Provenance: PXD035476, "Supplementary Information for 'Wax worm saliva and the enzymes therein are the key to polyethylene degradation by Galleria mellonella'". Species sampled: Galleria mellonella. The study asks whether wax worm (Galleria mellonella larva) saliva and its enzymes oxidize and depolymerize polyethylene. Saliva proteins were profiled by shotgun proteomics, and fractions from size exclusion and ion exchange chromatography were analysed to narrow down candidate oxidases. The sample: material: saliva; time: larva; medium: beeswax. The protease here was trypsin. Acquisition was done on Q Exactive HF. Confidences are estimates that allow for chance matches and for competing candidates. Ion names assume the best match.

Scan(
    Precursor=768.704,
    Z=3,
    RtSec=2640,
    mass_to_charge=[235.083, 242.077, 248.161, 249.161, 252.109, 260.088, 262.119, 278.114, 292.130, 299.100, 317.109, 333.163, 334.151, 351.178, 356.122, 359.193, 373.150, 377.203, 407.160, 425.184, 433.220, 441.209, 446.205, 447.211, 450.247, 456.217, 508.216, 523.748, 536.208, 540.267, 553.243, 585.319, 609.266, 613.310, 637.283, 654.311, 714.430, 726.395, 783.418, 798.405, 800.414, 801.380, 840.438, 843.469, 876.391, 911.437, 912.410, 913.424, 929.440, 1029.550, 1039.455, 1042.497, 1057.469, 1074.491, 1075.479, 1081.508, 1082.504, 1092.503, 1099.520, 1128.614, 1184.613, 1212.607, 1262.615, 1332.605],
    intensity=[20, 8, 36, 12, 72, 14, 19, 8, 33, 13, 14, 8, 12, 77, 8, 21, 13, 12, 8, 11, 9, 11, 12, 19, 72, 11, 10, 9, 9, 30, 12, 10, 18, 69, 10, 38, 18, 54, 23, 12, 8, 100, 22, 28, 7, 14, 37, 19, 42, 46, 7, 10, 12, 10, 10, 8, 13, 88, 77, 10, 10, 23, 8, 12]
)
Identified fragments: 248.161 = y2, 377.203 = y3, 540.267 = y4, 654.311 = y5, 801.380 = y6, 929.440 = y7, 1092.503 = y8, 1262.615 = y10, 252.109 = b2, 351.178 = b3, 450.247 = b4, 613.310 = b5, 726.395 = b6, 783.418 = b7, 840.438 = b8, 1042.497 = b10, 1099.520 = b11, 1212.607 = b12, 359.193 = y3-H2O, 637.283 = y5-NH3, 912.410 = y7-NH3, 456.217 = y7-H2O^2, 1074.491 = y8-H2O, 1075.479 = y8-NH3, 235.083 = b2-NH3, 334.151 = b3-NH3, 433.220 = b4-NH3, 1081.508 = b11-H2O, 585.319 = a5, 1184.613 = a12, 242.077 = GSD-H2O internal, 260.088 = GSD internal, 262.119 = FN internal, 278.114 = NY internal, 292.130 = YQ internal, 317.109 = GGSD internal, 407.160 = NYE internal, 425.184 = FNY internal, 553.243 = YQFN internal
Sequence: NHVVYLGGSDGIYQFNYETK
Probability: 0.99
Explained intensity: 77% | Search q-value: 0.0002 | Species: Galleria mellonella | Residues whose order the peaks leave open: N1-H2, S9-D10, T19-K20